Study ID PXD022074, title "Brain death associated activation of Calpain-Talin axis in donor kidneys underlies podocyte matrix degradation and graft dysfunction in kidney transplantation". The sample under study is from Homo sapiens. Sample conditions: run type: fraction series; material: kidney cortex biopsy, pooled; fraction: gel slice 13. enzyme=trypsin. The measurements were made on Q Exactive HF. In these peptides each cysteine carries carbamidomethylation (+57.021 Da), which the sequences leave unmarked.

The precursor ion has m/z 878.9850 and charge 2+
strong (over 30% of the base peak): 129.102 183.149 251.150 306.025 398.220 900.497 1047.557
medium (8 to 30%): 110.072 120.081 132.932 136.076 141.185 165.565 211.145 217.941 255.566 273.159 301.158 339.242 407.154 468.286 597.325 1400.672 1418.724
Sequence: (+26.02)-IAKEEIFGPVQQIMK (prob. 35%)
Neutral mass: 1755.955 Da
Ions assigned:
- y8, 900.497
- y9, 1047.557
- y12, 1418.724
- b2, 211.145
- b3, 339.242
- b4, 468.286
- b5, 597.325
- y1-H2O, 129.102
- a2, 183.149
- imm. F, 120.081